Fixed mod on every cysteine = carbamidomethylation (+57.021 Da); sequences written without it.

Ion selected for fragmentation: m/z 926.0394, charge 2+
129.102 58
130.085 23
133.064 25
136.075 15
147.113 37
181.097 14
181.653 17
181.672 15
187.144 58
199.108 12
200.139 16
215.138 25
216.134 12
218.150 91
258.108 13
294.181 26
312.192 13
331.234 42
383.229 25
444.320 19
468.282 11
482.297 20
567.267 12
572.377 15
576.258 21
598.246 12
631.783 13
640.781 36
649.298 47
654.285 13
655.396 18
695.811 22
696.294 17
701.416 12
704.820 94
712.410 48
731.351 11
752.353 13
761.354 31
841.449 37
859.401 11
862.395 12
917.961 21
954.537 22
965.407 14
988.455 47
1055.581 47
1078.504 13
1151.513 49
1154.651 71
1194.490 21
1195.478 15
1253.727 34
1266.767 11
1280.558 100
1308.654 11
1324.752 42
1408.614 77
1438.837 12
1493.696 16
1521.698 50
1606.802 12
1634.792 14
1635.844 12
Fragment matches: 655.396 is y6 | 712.410 is y7 | 841.449 is y8 | 954.537 is y9 | 1055.581 is y10 | 1154.651 is y11 | 1253.727 is y12 | 1324.752 is y13 | 216.134 is b2 | 199.108 is b2-NH3
Leading candidate: SKPTIAVVTLEGPIVNGR
Reliability: firm
Modifications: none; Molecular formula: C82H143N23O25; Monoisotopic mass: 1850.0625 Da; Precursor error: +0.9 ppm; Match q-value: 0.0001; Protein: Possible protease IV SppA (Endopeptidase IV) (Signal peptide peptidase) (sppA, P95072); Measured neutral mass: 1850.064 Da; Residues whose order the peaks leave open: S1-K2, P3-I5, P13-R18
Probable co-eluting peptide: TLNDMRQEYEQLIAK, 2+, precursor 926.47. Ions: 147.113 is y1 | 215.138 is b2 | 218.150 is y2 | 331.234 is y3 | 444.320 is y4 | 572.377 is y5 | 701.416 is y6 | 731.351 is b6 | 988.455 is b8 | 1151.513 is b9 | 1280.558 is b10 | 1408.614 is b11 | 1521.698 is b12 | 1634.792 is b13

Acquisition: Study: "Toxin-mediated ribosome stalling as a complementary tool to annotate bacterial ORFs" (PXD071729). The sample under study is from Mycobacterium tuberculosis H37Rv. Peptides were generated by digestion with trypsin. The peptides were measured on Orbitrap Eclipse.